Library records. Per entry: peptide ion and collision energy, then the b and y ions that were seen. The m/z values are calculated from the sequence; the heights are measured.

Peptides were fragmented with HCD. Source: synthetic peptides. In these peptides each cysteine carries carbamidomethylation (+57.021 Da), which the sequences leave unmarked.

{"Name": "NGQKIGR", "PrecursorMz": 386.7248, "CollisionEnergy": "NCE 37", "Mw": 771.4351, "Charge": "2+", "mass_to_charge": [172.072,175.119,232.140,237.163,300.130,329.703,345.224,473.319,601.378,658.399], "ab": [23,54,76,3,5,13,100,81,9,22], "assignment": ["b2","y1","y2","y4^2","b3","y6^2","y3","y4","y5","y6"]}

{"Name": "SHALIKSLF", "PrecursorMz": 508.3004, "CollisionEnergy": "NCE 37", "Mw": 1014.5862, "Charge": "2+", "mass_to_charge": [166.086,225.098,279.170,296.135,325.703,369.219,409.219,425.761,464.784,494.297,522.303,607.381,737.430], "ab": [44,100,9,50,3,5,44,2,5,22,18,5,5], "assignment": ["y1","b2","y2","b3","b6^2","b7^2","b4","b8^2","y8^2","y4","b5","y5","b7"]}

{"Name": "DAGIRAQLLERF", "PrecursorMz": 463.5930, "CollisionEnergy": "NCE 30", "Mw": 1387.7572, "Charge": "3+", "mass_to_charge": [166.086,187.071,244.093,282.661,322.187,451.230,516.801,564.314,573.343,601.854,637.372,677.398,712.374,876.494], "ab": [7,11,2,1,2,6,7,10,8,100,6,4,3,2], "assignment": ["y1","b2","b3","y4^2","y2","y3","y8^2","y4","y9^2","y10^2","y11^2","y5","b7","y7"]}

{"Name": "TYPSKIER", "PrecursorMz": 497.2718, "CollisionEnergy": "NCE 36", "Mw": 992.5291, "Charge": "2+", "mass_to_charge": [175.119,265.118,273.174,304.162,316.690,365.216,417.246,446.748,545.341,632.373,729.425], "ab": [12,5,2,3,5,47,10,3,15,41,100], "assignment": ["y1","b2","y4^2","y2","y5^2","y6^2","y3","y7^2","y4","y5","y6"]}

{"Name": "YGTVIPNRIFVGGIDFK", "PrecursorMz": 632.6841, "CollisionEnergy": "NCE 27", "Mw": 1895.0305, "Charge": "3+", "mass_to_charge": [147.113,221.092,294.181,322.140,633.354,636.335,681.880,738.422,787.956,838.480,866.991], "ab": [2,1,2,1,100,1,7,4,1,1,2], "assignment": ["y1","b2","y2","b3","y11^2","y6","y12^2","y13^2","y14^2","y15^2","y16^2"]}

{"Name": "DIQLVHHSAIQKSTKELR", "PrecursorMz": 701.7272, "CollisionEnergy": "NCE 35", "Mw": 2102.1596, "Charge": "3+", "mass_to_charge": [175.119,229.118,288.203,357.177,367.214,417.246,422.227,431.261,465.743,470.261,495.291,501.262,545.341,551.833,557.804,569.329,587.351,621.833,630.867,646.388,699.397,706.388,733.420,767.926,817.460,843.447,861.515,874.002,938.032,989.574,1001.516,1102.658,1114.600,1173.695,1260.727], "ab": [44,48,69,100,8,10,2,12,15,31,6,17,12,4,4,8,6,4,17,25,58,10,73,48,21,6,35,17,8,23,8,8,6,8,12], "assignment": ["y1","b2","y2","b3","y6^2","y3","b7^2","y7^2","b8^2","b4","y8^2","b9^2","y4","y9^2","b10^2","b5","y10^2","b11^2","y11^2","y5","y12^2","b6","y6","y13^2","y14^2","b7","y7","y15^2","y16^2","y8","b9","y9","b10","y10","y11"]}

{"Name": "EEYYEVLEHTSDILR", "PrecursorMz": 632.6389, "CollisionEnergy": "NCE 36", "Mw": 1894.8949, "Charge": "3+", "mass_to_charge": [175.119,259.092,288.203,401.287,421.230,422.156,485.751,516.314,542.293,591.828,603.346,656.349,704.394,737.880,819.412,841.453,970.495,1083.579,1182.648,1311.690], "ab": [41,47,8,46,57,5,13,10,29,26,50,21,100,21,4,90,68,52,19,6], "assignment": ["y1","b2","y2","y3","y7^2","b3","y8^2","y4","y9^2","y10^2","y5","y11^2","y6","y12^2","y13^2","y7","y8","y9","y10","y11"]}